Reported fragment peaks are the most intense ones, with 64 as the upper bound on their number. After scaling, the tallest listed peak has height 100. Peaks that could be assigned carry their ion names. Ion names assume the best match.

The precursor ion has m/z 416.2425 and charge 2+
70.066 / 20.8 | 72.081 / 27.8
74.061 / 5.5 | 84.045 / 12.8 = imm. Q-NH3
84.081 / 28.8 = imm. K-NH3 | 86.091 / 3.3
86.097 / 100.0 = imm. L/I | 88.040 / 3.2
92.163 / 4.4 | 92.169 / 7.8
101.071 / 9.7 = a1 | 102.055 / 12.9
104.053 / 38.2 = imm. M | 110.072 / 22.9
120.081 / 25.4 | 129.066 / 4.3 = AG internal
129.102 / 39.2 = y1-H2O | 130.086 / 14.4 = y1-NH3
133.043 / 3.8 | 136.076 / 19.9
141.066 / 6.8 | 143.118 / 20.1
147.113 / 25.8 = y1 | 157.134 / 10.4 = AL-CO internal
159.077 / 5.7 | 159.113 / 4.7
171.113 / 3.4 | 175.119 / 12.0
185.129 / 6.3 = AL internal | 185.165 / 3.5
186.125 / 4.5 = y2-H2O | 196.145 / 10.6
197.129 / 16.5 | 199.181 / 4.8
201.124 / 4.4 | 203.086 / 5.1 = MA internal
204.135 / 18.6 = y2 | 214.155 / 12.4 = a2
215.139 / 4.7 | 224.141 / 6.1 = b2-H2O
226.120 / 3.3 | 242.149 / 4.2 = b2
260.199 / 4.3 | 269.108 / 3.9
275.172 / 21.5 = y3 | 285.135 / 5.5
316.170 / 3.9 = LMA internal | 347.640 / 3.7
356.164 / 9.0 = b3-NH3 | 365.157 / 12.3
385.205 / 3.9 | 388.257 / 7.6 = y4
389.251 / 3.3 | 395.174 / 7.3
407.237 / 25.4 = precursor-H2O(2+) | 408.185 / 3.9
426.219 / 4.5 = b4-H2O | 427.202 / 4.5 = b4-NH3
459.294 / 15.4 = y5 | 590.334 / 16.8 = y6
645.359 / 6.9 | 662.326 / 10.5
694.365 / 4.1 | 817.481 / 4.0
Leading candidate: QLMALAGK
Conf.: 0.99
Mods: none
Cleavages seen: 6 of 7

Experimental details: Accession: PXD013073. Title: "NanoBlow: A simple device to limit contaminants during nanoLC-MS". The sample analysed here came from Mus musculus. Protein digestion was performed with trypsin. MS instrument: Q Exactive | fragmentation: HCD.